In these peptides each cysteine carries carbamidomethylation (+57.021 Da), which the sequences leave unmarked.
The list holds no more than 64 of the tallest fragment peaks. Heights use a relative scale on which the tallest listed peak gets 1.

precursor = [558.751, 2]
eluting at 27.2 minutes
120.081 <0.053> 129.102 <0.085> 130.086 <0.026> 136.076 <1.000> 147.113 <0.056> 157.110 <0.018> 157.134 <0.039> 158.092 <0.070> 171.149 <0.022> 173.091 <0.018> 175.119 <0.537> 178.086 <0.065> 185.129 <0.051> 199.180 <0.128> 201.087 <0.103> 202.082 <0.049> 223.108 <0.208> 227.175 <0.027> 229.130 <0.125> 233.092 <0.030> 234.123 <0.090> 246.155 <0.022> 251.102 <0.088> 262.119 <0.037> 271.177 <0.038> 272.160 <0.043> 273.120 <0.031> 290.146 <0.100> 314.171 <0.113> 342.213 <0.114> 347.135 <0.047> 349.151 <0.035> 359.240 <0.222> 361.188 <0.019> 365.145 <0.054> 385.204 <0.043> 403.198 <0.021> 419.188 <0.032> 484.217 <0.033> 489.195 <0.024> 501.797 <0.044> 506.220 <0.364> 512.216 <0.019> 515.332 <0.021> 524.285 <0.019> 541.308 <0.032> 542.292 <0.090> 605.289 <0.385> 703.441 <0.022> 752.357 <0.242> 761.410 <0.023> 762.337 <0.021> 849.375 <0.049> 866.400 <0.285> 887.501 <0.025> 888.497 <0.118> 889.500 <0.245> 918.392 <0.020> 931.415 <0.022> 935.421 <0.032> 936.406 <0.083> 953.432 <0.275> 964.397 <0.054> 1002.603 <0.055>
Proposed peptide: YSNFVSEDR, 99%
Elemental formula: C48H69N13O18
Calculated mass: 1115.4884 Da
Neutral mass: 1115.487 Da
Residues whose order the peaks leave open: none
Annotated peaks: 120.081 -> Imm-F | 136.076 -> Imm-Y | 157.110 -> y1-H2O | 158.092 -> y1-NH3 | 175.119 -> y1 | 202.082 -> int SN | 223.108 -> a2 | 233.092 -> b2-H2O | 234.123 -> int NF-CO | 251.102 -> b2 | 262.119 -> int NF | 273.120 -> y2-NH3 | 290.146 -> y2 | 347.135 -> b3-H2O | 349.151 -> int SNF | 361.188 -> int NFV | 365.145 -> b3 | 419.188 -> y3 | 484.217 -> a4 | 489.195 -> y4-NH3 | 506.220 -> y4 | 512.216 -> b4 | 605.289 -> y5 | 752.357 -> y6 | 849.375 -> y7-NH3 | 866.400 -> y7 | 935.421 -> y8-H2O | 936.406 -> y8-NH3 | 953.432 -> y8

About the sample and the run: Sample details: organism: Metallosphaera javensis; material: whole cells; treatment: none (host monoculture). Protease: trypsin. Instrument: Orbitrap Exploris 480 (fragmentation by HCD).